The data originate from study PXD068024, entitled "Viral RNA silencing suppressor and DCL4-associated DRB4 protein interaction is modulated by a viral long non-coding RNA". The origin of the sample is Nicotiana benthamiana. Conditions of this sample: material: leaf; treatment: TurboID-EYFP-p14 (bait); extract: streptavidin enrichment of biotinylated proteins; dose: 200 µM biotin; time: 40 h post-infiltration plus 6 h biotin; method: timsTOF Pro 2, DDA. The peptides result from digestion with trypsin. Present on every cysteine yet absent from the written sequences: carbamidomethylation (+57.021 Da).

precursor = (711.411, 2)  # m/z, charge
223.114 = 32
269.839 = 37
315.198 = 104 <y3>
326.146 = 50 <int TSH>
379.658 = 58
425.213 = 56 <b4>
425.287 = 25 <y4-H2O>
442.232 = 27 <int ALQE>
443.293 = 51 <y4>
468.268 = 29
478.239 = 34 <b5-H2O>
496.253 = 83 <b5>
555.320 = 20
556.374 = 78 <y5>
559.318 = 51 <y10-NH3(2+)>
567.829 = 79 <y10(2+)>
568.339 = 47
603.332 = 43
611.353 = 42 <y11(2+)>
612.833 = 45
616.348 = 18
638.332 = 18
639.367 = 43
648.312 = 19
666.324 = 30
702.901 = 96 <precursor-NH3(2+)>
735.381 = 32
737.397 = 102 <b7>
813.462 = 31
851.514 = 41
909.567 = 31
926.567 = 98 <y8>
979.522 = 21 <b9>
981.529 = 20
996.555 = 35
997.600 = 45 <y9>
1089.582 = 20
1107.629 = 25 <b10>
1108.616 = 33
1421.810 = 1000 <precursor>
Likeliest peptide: VTSHALQELKPAK
How sure: 0.99
PTMs: none
Chemical formula: C63H108N18O19
Measured neutral mass: 1420.807 Da
Order not shown by the fragments: V1-T2, L6-Q7, P11-K13